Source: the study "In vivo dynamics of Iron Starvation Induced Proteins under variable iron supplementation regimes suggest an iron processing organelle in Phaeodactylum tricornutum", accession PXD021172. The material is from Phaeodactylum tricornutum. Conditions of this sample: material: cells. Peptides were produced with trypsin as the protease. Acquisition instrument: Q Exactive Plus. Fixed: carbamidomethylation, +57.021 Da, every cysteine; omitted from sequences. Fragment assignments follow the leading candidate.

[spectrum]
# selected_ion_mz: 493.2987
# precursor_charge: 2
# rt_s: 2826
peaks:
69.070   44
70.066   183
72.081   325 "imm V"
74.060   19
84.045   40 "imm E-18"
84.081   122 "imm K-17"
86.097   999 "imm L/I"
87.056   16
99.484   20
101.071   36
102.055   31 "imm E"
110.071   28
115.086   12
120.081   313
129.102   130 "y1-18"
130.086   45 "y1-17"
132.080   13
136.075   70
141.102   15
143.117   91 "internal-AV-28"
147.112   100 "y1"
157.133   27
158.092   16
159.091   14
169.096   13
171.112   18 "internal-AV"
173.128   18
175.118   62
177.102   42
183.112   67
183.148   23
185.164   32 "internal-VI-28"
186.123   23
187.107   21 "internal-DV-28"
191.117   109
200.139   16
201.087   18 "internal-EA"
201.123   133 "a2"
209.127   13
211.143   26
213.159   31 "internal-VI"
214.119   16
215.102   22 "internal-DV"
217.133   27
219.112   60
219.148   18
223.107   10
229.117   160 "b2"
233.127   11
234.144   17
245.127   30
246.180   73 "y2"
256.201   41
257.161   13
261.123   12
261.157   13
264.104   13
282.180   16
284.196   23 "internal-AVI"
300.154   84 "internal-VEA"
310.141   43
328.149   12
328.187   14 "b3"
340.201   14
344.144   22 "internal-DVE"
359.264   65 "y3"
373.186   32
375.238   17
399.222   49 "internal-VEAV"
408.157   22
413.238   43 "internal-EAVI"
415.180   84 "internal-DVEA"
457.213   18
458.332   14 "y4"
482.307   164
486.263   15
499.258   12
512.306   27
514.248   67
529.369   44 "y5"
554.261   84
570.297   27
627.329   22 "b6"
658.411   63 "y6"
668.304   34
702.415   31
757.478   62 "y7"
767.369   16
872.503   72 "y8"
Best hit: IDVEAVIVK
Probability correct: 99%
Could also be: -
Modified residues: none
Bonds covered: 8 of 8
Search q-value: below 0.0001
Protein match: Biotin carboxylase (ACC2, B7GEB5)
Location: 2095-2103
Order not fixed by the main ion series: none